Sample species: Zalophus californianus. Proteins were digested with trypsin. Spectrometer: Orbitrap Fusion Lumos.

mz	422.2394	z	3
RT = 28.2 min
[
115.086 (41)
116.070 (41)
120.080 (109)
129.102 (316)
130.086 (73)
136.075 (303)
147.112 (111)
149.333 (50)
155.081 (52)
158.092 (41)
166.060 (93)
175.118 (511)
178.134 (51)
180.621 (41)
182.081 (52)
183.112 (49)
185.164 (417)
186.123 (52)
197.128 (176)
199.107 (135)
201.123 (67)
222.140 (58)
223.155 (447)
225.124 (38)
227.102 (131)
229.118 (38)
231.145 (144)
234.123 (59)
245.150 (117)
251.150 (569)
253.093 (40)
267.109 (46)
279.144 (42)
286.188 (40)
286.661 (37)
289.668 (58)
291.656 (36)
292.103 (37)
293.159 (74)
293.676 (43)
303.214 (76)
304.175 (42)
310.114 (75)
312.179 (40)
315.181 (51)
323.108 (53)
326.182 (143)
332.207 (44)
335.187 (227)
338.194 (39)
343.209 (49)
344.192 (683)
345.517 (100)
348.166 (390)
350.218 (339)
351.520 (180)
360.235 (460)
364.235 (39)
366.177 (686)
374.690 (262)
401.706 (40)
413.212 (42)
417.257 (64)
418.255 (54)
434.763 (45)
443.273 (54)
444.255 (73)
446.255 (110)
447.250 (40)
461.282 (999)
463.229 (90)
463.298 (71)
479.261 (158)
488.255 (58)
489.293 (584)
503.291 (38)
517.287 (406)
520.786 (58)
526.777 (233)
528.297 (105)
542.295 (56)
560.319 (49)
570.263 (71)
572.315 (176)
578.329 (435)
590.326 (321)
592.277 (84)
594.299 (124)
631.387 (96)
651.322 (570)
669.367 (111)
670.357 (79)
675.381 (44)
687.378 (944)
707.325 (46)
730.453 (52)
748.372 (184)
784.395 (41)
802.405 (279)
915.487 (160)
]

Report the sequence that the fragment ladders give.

The precursor at m/z 422.2394 with charge 3+ has a neutral mass of 1263.696 Da.

Here is the y series, read from the C-terminus and starting from water plus a proton (19.018):
y1 175.118: +156.100 = R
y2 303.214: +128.096 = K
y3 360.235: +57.021 = G
y4 461.282: +101.047 = T
y5 590.326: +129.044 = E
y6 687.378: +97.052 = P
y7 802.405: +115.027 = D
y8 915.487: +113.082 = L/I
Between the last y ion and the whole peptide (MH+): 349.22 = unidentified residues

Start at 1.007 (a proton) and follow the b series from the N-terminus:
b? 350.218: +349.211 = unidentified residues
b? 463.298: +113.080 = L/I
b? 578.329: +115.031 = D
b? 675.381: +97.052 = P

Partial sequence: (349.211 Da)LDPETGKR. Leu and Ile weigh the same, so both are written L.

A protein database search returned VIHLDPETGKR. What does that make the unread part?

VIH accounts for the 349.211 gap (calc. 349.211).
Total: 1263.694 Da calculated, 1263.696 Da from the precursor.

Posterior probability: 0.99
Explained peaks:
158.092 → y1-NH3
175.118 → y1
180.621 → y3(2+)
185.164 → a2
186.123 → GK internal
199.107 → PE-CO internal
201.123 → LD-CO internal
222.140 → y4-H2O(2+)
223.155 → IH-CO internal
227.102 → PE internal
229.118 → LD internal
231.145 → y4(2+)
251.150 → IH internal
286.188 → y2-NH3
286.661 → y5-H2O(2+)
289.668 → b5(2+)
303.214 → y2
332.207 → b3-H2O
335.187 → y6-H2O(2+)
338.194 → b6(2+)
343.209 → y3-NH3
344.192 → y6(2+)
350.218 → b3
351.520 → y9(3+)
360.235 → y3
364.235 → IHL internal
366.177 → HLD internal
401.706 → y7(2+)
443.273 → y4-H2O
444.255 → y4-NH3
461.282 → y4
463.229 → HLDP internal
463.298 → b4
479.261 → IHLD internal
526.777 → y9(2+)
560.319 → b5-H2O
572.315 → y5-H2O
578.329 → b5
590.326 → y5
669.367 → y6-H2O
670.357 → y6-NH3
675.381 → b6
687.378 → y6
784.395 → y7-H2O
802.405 → y7
915.487 → y8